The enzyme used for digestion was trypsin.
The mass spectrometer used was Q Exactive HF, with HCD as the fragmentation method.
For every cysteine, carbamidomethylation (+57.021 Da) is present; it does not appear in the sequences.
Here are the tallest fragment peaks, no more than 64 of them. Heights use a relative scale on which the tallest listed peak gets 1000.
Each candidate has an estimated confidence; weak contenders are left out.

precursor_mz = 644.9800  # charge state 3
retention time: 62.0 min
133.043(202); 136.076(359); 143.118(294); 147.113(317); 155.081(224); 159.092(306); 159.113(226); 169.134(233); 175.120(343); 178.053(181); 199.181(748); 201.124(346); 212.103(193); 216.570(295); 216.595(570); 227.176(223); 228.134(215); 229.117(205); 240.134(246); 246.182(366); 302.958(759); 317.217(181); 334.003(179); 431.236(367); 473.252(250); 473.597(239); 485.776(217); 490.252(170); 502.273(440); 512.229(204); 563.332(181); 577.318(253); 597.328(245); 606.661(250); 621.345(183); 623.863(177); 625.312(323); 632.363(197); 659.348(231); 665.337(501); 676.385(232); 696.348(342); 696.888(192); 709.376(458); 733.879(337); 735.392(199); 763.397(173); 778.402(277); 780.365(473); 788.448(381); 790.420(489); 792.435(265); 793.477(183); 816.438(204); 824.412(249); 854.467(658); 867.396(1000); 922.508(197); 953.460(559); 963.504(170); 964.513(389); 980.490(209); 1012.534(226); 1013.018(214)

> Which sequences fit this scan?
{"THLCIAQELSDYAAQGR": "very high, 99%"}

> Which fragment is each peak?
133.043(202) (Imm-C(cam)); 136.076(359) (Imm-Y); 143.118(294) (unknown); 147.113(317) (unknown); 155.081(224) (unknown); 159.092(306) (unknown); 159.113(226) (unknown); 169.134(233) (unknown); 175.120(343) (y1+); 178.053(181) (unknown); 199.181(748) (unknown); 201.124(346) (unknown); 212.103(193) (unknown); 216.570(295) (unknown); 216.595(570) (unknown); 227.176(223) (unknown); 228.134(215) (unknown); 229.117(205) (unknown); 240.134(246) (unknown); 246.182(366) (unknown); 302.958(759) (unknown); 317.217(181) (unknown); 334.003(179) (unknown); 431.236(367) (y4+); 473.252(250) (unknown); 473.597(239) (unknown); 485.776(217) (unknown); 490.252(170) (unknown); 502.273(440) (y5+); 512.229(204) (b4+); 563.332(181) (unknown); 577.318(253) (unknown); 597.328(245) (unknown); 606.661(250) (unknown); 621.345(183) (unknown); 623.863(177) (unknown); 625.312(323) (b5+); 632.363(197) (unknown); 659.348(231) (unknown); 665.337(501) (y6+); 676.385(232) (unknown); 696.348(342) (b6+); 696.888(192) (unknown); 709.376(458) (unknown); 733.879(337) (unknown); 735.392(199) (unknown); 763.397(173) (unknown); 778.402(277) (unknown); 780.365(473) (y7+); 788.448(381) (unknown); 790.420(489) (unknown); 792.435(265) (unknown); 793.477(183) (unknown); 816.438(204) (unknown); 824.412(249) (b7+); 854.467(658) (unknown); 867.396(1000) (y8+); 922.508(197) (unknown); 953.460(559) (b8+); 963.504(170) (unknown); 964.513(389) (unknown); 980.490(209) (y9+); 1012.534(226) (unknown); 1013.018(214) (unknown)